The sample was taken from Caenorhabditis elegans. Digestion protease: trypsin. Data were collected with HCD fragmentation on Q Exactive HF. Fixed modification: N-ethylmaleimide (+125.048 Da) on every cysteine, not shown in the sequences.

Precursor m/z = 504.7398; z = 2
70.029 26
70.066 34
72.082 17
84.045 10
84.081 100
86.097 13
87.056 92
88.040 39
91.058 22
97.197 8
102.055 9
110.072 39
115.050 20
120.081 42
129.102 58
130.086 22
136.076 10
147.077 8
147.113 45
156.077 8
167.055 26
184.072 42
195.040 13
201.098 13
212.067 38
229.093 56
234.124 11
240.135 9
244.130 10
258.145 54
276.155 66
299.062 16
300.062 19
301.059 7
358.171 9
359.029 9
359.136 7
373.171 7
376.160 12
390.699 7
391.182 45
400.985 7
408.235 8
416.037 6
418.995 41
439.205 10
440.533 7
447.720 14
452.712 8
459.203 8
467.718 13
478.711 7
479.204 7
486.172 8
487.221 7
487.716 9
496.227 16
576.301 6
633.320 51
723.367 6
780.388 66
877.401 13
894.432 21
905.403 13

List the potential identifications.
1) NNFK(gg)DEK: 99%

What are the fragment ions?
84.081 imm K-NH3
87.056 a1
780.388 y5
276.155 y2
129.102 y1-H2O
229.093 b2
258.145 y2-H2O
633.320 y4
147.113 y1
391.182 y3
120.081 imm F
88.040 imm D
212.067 b2-NH3
130.086 y1-NH3
894.432 y6
496.227 p-NH3 2+
447.720 y6 2+
877.401 y6-NH3
201.098 a2
376.160 b3
439.205 y6-NH3 2+
84.045 imm E-H2O
358.171 K(gg)D internal
102.055 imm E
390.699 y5 2+
359.136 b3-NH3
373.171 y3-H2O

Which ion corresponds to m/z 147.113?
At m/z 147.113 the ion is y1, which denotes the last residue (K), charge 1+.

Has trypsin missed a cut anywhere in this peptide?
No missed sites.

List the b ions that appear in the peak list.
b2 and b3.

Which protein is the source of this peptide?
Innexin-3 (inx-3, Q19746), residues 323 to 329.